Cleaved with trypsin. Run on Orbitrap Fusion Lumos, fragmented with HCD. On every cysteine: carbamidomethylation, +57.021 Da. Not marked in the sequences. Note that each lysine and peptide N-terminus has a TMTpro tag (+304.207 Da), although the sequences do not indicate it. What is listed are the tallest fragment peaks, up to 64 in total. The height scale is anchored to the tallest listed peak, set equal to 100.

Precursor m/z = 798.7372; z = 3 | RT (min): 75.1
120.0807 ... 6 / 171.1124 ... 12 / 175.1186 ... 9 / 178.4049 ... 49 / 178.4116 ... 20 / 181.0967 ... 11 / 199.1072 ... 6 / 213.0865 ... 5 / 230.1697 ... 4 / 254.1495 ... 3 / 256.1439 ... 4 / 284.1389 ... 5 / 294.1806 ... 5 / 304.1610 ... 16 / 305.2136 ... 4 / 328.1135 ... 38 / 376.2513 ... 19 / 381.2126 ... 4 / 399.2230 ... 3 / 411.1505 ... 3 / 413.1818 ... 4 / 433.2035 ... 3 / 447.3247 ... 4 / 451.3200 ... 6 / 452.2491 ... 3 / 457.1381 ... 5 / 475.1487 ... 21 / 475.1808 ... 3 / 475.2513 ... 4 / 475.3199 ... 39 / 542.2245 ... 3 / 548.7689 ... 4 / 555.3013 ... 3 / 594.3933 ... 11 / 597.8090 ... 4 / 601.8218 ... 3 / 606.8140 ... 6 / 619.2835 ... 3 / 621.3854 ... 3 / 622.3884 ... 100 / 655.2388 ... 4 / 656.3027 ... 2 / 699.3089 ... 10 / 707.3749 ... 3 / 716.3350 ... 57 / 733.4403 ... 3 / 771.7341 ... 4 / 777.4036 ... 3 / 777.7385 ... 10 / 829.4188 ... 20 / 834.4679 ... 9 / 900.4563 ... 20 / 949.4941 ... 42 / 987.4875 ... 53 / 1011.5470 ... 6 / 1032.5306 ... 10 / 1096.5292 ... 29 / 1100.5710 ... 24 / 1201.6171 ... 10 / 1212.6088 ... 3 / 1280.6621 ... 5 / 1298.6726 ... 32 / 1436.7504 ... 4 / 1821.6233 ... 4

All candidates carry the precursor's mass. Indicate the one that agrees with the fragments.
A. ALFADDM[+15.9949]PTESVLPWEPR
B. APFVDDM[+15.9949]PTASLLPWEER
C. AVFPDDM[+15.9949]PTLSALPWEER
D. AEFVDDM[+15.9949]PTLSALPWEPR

AVFPDDM[+15.9949]PTLSALPWEER, option C.

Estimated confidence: confident
Matched peaks: 175.1186 y1, 304.1610 y2, 433.2035 y3, 619.2835 y4, 716.3350 y5, 829.4188 y6, 900.4563 y7, 987.4875 y8, 1100.5710 y9, 1201.6171 y10, 1298.6726 y11, 376.2513 b1, 475.3199 b2, 622.3884 b3, 834.4679 b5, 949.4941 b6, 1096.5292 b7, 699.3089 y5-NH3, 1280.6621 y11-H2O, 1032.5306 b7-CH4SO, 447.3247 a2, 594.3933 a3, 777.4036 precursor-CH4SO^3+, 171.1124 int PT-CO, 181.0967 int PT-H2O, 199.1072 int PT, 213.0865 int PD, 256.1439 int PW-CO, 284.1389 int PW, 328.1135 int PDD, 399.2230 int PTLS, 413.1818 int PWE, 475.1487 int PDDM[+15.9949], 475.1808 int FPDD, 542.2245 int PWEE, 120.0807 imm(F), 305.2136 intact tag